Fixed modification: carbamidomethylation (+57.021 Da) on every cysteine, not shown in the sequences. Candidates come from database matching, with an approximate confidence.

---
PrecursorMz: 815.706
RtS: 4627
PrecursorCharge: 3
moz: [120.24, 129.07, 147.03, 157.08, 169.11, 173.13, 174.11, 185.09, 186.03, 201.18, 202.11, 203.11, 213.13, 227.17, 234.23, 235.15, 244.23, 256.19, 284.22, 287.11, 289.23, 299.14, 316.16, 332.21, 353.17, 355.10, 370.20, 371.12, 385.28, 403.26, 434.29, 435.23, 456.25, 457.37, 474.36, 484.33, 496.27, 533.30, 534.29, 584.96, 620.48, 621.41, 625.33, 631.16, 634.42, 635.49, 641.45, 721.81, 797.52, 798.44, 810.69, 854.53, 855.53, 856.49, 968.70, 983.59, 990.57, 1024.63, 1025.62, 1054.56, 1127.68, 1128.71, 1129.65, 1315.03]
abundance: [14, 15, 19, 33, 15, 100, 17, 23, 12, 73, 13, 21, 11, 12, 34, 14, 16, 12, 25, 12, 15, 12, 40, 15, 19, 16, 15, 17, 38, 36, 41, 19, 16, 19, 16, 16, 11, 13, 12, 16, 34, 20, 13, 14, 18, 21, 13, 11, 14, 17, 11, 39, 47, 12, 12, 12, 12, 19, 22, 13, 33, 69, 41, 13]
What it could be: {"AIFSFNEPDNAGQADM(+15.99)TPAYAAK": 0.90}
Modifications: oxidation on M16
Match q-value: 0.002
Organism: Fusarium oxysporum
Fragment assignments:
| m/z | ion |
|---|---|
| 120.24 | immonium F |
| 129.07 | y(1)-H2O |
| 147.03 | y(1) |
| 157.08 | a(2) |
| 185.09 | b(2) |
| 289.23 | y(3) |
| 332.21 | b(3) |
| 434.29 | y(4)-H2O |
| 620.48 | y(12)++ or y(6) |
| 983.59 | y(9) |
| 1054.56 | y(10) |

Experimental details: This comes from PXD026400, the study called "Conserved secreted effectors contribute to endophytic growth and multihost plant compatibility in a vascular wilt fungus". Sample species: Fusarium oxysporum f. sp. lycopersici 4287. Conditions of this sample: strain: 4287; extract: secreted proteins, 3 kDa cutoff concentrate, in-gel trypsin digest. Cleaved with trypsin. Instrument | LTQ Orbitrap Elite. Fragments were measured at unit resolution, so match them within 0.5 m/z.